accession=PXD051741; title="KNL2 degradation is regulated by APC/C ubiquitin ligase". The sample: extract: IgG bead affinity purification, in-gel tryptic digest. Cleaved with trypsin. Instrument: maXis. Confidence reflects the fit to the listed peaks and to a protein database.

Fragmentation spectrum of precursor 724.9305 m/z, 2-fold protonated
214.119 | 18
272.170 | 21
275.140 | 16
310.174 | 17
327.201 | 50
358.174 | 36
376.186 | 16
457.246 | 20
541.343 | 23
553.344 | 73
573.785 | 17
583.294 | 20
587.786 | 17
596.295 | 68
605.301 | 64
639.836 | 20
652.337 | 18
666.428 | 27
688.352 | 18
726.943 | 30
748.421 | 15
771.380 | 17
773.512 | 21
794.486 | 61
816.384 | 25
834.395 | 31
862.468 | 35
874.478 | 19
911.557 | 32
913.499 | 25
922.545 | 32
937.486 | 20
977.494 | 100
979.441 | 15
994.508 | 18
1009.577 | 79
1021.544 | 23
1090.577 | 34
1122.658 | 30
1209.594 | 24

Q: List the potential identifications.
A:
1) NVLLSQGALPPLAR (0.99)

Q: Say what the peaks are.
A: 214.119 = b2 | 310.174 = b3-NH3 | 327.201 = b3 | 553.344 = y5 | 666.428 = y6 | 794.486 = y8 | 922.545 = y9 | 1009.577 = y10 | 1122.658 = y11

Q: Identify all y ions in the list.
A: y5, y6, y8, y9, y10 and y11.

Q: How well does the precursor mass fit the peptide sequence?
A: Referenced to the computed m/z of 724.9328, the error is -3.2 ppm.

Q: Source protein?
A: Importin subunit alpha-9 (IMPA9, F4KF65), residues 204 to 217 (shared; other genes: 2).

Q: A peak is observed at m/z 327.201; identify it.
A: m/z 327.201 corresponds to b3, i.e. the first 3 residues (NVL), charge 1+.